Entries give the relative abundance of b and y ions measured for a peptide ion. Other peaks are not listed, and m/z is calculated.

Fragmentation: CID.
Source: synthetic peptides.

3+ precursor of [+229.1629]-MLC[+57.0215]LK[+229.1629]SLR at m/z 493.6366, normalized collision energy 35
- 652.895	100 <b7++>
- 596.353	88 <b6++>
- 552.837	71 <b5++>
- 175.119	26 <y1>
- 559.849	24 <y7++>
- 474.295	14 <b2>
- 361.211	9 <b1>
- 634.325	9 <b3>
- 423.292	6 <y5++>
- 375.235	5 <y3>
- 288.203	3 <y2>
- 366.750	3 <y4++>
- 503.307	3 <y6++>
- 747.409	2 <b4>

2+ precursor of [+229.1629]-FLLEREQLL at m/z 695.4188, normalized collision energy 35
- 629.871	100 <b8++>
- 573.329	84 <b7++>
- 732.449	49 <b4>
- 1013.599	43 <y8>
- 603.407	36 <b3>
- 658.388	36 <y5>
- 900.515	36 <y7>
- 377.239	31 <b1>
- 490.323	29 <b2>
- 509.300	28 <b6++>
- 444.779	18 <b5++>
- 787.431	14 <y6>
- 1145.652	8 <b7>
- 1017.593	4 <b6>
- 245.186	3 <y2>
- 888.550	3 <b5>
- 502.287	1 <y4>
- 1258.736	1 <b8>

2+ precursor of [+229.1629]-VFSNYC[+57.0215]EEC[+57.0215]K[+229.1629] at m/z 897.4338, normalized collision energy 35
- 1465.629	100 <y9>
- 1318.561	63 <y8>
- 954.422	49 <y5>
- 665.349	45 <y3>
- 536.306	43 <y2>
- 1258.561	43 <b8>
- 677.382	39 <b4>
- 1117.486	38 <y6>
- 329.239	37 <b1>
- 1129.519	37 <b7>
- 1231.528	34 <y7>
- 476.307	30 <b2>
- 840.445	30 <b5>
- 563.339	20 <b3>
- 794.392	20 <y4>
- 1418.592	16 <b9>
- 376.276	15 <y1>
- 1000.476	14 <b6>
- 477.715	6 <y5++>
- 659.784	6 <y8++>

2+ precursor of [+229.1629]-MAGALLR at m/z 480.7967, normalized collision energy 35
- 673.390	100 <b5>
- 560.306	49 <b4>
- 786.474	48 <b6>
- 175.119	36 <y1>
- 600.383	35 <y6>
- 361.211	17 <b1>
- 529.346	12 <y5>
- 432.248	10 <b2>
- 489.269	7 <b3>
- 288.203	3 <y2>
- 401.287	2 <y3>

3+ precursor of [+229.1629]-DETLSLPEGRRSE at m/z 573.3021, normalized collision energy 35
- 775.404	100 <b5>
- 687.355	94 <y12++>
- 302.662	76 <y5++>
- 622.833	65 <y11++>
- 688.371	53 <b4>
- 474.240	41 <b2>
- 415.709	35 <y7++>
- 888.488	35 <b6>
- 345.197	29 <b1>
- 1114.583	24 <b8>
- 472.251	18 <y8++>
- 664.356	18 <b10++>
- 830.411	18 <y7>
- 391.194	12 <y3>
- 604.316	12 <y5>
- 515.767	6 <y9++>
- 547.295	6 <y4>
- 575.287	6 <b3>

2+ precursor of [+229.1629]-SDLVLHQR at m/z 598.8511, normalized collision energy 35
- 765.473	100 <y6>
- 432.229	99 <b2>
- 757.466	59 <b5>
- 644.382	41 <b4>
- 511.795	32 <b7++>
- 545.313	27 <b3>
- 553.320	26 <y4>
- 894.525	26 <b6>
- 1022.583	19 <b7>
- 652.389	17 <y5>
- 447.766	16 <b6++>
- 440.236	14 <y3>
- 880.500	14 <y7>
- 175.119	10 <y1>
- 317.202	9 <b1>
- 303.178	6 <y2>
- 383.240	2 <y6++>
- 277.164	1 <y4++>

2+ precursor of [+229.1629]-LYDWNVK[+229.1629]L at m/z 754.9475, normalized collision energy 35
- 621.345	100 <b3>
- 689.400	88 <b7++>
- 888.550	81 <y5>
- 1166.641	23 <y7>
- 489.360	21 <y2>
- 343.254	15 <b1>
- 1003.577	14 <y6>
- 588.428	13 <y3>
- 1020.535	12 <b6>
- 506.318	10 <b2>
- 921.467	10 <b5>
- 702.471	8 <y4>
- 807.424	6 <b4>
- 444.779	1 <y5++>

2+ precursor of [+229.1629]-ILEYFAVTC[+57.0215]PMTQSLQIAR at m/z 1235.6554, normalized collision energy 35
- 1405.693	100 <y12>
- 966.550	90 <b6>
- 1065.618	81 <b7>
- 1144.614	77 <y10>
- 895.513	57 <b5>
- 1304.645	51 <y11>
- 1504.761	51 <y13>
- 585.381	46 <b3>
- 748.444	46 <b4>
- 1575.798	46 <y14>
- 1166.666	31 <b8>
- 1722.867	30 <y15>
- 1885.930	20 <y16>
- 456.338	11 <b2>
- 916.521	11 <y8>
- 1047.562	9 <y9>
- 1326.697	9 <b9>
- 687.415	7 <y6>
- 815.473	6 <y7>
- 1064.532	5 <y18++>
- 487.299	3 <y4>
- 1554.790	3 <b11>
- 600.383	2 <y5>
- 943.469	2 <y16++>
- 1007.990	2 <y17++>
- 1655.837	2 <b12>
- 1783.896	2 <b13>
- 359.240	1 <y3>
- 572.811	1 <y10++>
- 861.937	1 <y15++>
- 1870.928	1 <b14>
- 1984.012	1 <b15>

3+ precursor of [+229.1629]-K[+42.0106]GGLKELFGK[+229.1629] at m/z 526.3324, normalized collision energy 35
- 580.366	100 <y3>
- 499.316	75 <b7++>
- 433.297	65 <y2>
- 572.850	36 <b8++>
- 376.276	24 <y1>
- 378.252	21 <b5++>
- 442.774	19 <b6++>
- 693.450	19 <y4>
- 822.492	8 <y5>
- 601.361	7 <b9++>
- 411.750	3 <y5++>
- 514.319	3 <b3>
- 475.797	2 <y6++>
- 589.361	2 <y9++>
- 755.498	2 <b5>
- 884.540	2 <b6>
- 290.686	1 <y3++>
- 314.205	1 <b4++>
- 347.228	1 <y4++>
- 400.276	1 <b1>

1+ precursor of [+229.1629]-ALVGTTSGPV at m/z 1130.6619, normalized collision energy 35
- 916.530	100 <b8>
- 859.509	69 <b7>
- 513.360	54 <b3>
- 772.477	51 <b6>
- 671.429	46 <b5>
- 414.291	30 <b2>
- 570.381	24 <b4>
- 830.462	11 <y9>
- 717.378	7 <y8>
- 1013.583	5 <b9>
- 618.309	2 <y7>
- 460.240	1 <y5>

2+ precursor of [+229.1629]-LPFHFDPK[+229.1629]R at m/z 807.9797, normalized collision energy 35
- 629.430	100 <y3>
- 986.530	85 <b6>
- 636.856	29 <y8++>
- 1272.705	27 <y8>
- 343.254	13 <b1>
- 744.457	4 <y4>
- 587.375	3 <b3>
- 720.924	3 <b8++>
- 724.434	3 <b4>
- 871.503	3 <b5>
- 891.525	3 <y5>
- 1028.584	3 <y6>
- 1440.840	3 <b8>
- 514.796	1 <y6++>
- 542.295	1 <b7++>

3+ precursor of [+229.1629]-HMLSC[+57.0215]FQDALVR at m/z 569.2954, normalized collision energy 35
- 701.394	100 <y6>
- 458.309	99 <y4>
- 624.789	78 <b8++>
- 548.266	72 <y9++>
- 848.462	61 <y7>
- 611.354	60 <b3>
- 660.307	60 <b9++>
- 429.712	56 <b5++>
- 498.270	37 <b2>
- 698.386	36 <b4>
- 503.246	33 <b6++>
- 716.849	33 <b10++>
- 349.696	28 <b4++>
- 504.750	28 <y8++>
- 367.229	27 <b1>
- 858.416	27 <b5>
- 766.384	24 <b11++>
- 306.180	20 <b3++>
- 387.271	20 <y3>
- 424.735	17 <y7++>
- 604.808	15 <y10++>
- 274.187	14 <y2>
- 1095.525	14 <y9>
- 573.336	13 <y5>
- 1005.485	12 <b6>
- 1008.493	12 <y8>
- 175.119	10 <y1>
- 351.201	6 <y6++>
- 670.328	6 <y11++>
- 249.638	5 <b2++>
- 229.658	2 <y4++>
- 287.171	2 <y5++>

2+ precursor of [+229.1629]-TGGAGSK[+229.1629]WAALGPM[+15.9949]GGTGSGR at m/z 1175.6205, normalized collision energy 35
- 1345.763	100 <b10>
- 1458.847	100 <b11>
- 892.394	50 <y10>
- 1017.609	50 <b7>
- 1076.515	50 <y12>
- 1147.552	50 <y13>
- 1274.726	50 <b9>
- 1515.868	50 <b12>